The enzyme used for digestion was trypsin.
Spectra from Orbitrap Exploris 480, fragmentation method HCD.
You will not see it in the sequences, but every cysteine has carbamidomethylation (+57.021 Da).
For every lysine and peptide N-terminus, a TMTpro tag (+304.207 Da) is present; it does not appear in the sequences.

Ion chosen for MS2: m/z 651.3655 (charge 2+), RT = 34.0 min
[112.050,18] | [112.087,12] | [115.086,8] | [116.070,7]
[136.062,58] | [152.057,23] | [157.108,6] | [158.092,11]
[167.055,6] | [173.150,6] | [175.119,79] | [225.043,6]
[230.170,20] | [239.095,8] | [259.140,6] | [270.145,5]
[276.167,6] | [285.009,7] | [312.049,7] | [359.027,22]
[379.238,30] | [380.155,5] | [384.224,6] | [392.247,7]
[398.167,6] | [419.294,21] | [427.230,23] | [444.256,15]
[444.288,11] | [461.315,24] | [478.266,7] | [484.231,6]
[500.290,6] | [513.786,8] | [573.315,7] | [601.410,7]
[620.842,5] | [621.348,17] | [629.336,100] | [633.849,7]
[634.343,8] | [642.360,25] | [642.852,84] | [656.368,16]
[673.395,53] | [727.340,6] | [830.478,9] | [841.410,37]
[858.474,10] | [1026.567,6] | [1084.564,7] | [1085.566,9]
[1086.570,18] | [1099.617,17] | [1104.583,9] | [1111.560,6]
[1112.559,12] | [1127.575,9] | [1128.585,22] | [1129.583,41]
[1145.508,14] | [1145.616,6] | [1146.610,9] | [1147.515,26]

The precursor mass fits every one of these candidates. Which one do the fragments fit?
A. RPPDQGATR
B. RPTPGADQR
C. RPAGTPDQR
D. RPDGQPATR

The answer is D. For the b and y ions, the match counts are 7 for A, 4 for B, 4 for C and 11 for D.

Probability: 0.99
Peak assignments: y1 (175.12) | y2 (276.17) | y4 (444.26) | y6 (629.34) | y8 (841.41) | b1 (461.32) | b3 (673.40) | b5 (858.47) | b6^2 (478.27) | b7 (1026.57) | b7^2 (513.79) | y1-H2O (157.11) | y1-NH3 (158.09) | y2-NH3 (259.14) | y4-NH3 (427.23) | y7-NH3 (727.34) | b3-NH3 (656.37) | a5 (830.48) | prec-H2O^2 (642.36) | prec-NH3^2 (642.85) | int PAT (270.15) | int PDGQ (398.17) | R-NH3 immonium (112.09)